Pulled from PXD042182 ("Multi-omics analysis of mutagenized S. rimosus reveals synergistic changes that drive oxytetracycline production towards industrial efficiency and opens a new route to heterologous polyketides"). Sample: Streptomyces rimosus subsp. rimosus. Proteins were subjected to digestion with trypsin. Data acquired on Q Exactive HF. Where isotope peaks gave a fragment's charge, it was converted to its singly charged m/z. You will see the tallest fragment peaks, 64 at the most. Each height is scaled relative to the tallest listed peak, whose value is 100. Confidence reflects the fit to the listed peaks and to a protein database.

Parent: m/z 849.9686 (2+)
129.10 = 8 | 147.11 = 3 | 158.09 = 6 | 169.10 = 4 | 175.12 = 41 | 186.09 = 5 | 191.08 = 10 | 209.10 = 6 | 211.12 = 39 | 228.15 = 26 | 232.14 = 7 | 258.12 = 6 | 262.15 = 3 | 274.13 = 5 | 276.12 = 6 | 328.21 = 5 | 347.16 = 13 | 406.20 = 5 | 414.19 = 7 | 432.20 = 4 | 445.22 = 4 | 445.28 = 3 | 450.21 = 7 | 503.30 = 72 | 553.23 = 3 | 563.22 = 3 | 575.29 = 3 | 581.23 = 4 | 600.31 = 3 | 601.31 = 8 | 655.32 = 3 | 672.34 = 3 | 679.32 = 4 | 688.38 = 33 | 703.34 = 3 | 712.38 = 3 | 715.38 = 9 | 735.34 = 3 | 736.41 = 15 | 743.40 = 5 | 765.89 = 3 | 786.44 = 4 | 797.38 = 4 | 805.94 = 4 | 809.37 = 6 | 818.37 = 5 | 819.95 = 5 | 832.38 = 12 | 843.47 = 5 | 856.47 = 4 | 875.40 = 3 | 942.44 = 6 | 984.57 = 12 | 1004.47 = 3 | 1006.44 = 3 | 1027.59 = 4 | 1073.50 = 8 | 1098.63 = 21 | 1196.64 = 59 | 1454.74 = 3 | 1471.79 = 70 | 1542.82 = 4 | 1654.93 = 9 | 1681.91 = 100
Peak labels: {"y4": 503.30, "y13": 1471.79, "b11": 1196.64, "y1": 175.12, "b2-NH3": 211.12, "b2": 228.15, "y10": 1098.63, "y13(2+)": 736.41, "b9": 984.57, "y6": 715.38, "b5": 601.31, "y1-NH3": 158.09, "b7": 743.40, "y7": 843.47, "b8": 856.47, "y14-NH3(2+)": 805.94, "y9": 1027.59, "y5-H2O": 600.31, "b6-NH3": 655.32, "b13(2+)": 712.38}
ID: ARPFEAALKPDQVTR
Conf.: high, 99%
Next best: none in contention
PTMs: none; Monoisotopic mass: 1697.9213 Da; Precursor error: +0.8 ppm; Cleavages seen: 9 of 14; Neutral mass: 1697.923 Da; Residues whose order the peaks leave open: A1-R2, P3-E5, P10-D11, Q12-V13